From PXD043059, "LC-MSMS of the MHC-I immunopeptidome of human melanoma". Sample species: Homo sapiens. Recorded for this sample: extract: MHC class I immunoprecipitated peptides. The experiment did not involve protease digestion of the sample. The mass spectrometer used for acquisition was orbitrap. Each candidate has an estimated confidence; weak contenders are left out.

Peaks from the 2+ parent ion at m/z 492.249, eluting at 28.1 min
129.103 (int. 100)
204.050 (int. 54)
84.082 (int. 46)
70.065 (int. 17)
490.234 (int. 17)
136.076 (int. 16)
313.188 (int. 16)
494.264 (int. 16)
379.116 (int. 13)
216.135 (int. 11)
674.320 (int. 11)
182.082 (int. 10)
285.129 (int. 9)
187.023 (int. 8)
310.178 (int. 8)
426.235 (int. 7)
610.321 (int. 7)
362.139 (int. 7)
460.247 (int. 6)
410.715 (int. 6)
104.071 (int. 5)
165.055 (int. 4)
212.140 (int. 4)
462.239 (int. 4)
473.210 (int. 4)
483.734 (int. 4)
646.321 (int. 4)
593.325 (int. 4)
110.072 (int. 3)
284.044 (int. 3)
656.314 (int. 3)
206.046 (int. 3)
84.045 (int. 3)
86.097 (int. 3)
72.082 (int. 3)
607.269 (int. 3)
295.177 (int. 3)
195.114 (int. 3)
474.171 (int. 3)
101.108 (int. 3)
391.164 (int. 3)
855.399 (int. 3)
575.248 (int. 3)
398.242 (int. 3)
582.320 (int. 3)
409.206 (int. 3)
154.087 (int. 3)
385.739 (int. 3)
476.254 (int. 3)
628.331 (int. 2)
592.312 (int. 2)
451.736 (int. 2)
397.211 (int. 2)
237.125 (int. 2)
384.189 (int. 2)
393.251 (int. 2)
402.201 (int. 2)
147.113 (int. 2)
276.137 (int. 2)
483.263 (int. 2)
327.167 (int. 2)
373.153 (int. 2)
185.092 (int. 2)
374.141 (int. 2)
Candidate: KM(+15.99)DVPSKY - almost certain, 99%
Chemical formula: C43H70N10O14S | Calculated mass: 982.4794 Da | Taxon: Homo sapiens | Order taken from the database: none
Ion assignments: immonium P 70.07, immonium V 72.08, immonium K-17 84.08, a1 101.11, immonium Y 136.08, y1 182.08, b2-64 212.14, b2 276.14, internal PSK-18 295.18, y2 310.18, internal PSK 313.19, b3-64 327.17, internal M(+15.99)DV 362.14, b3-18 373.15, b3-17 374.14, b3 391.16, y3 397.21, b4-64 426.24, precursor-64^2 460.25, a4 462.24, b4-17 473.21, y4-18 476.25, precursor-17^2 483.73, b4 490.23, y4 494.26, y5 593.33, b6-64 610.32, b6-18 656.31, b6 674.32, y7 855.40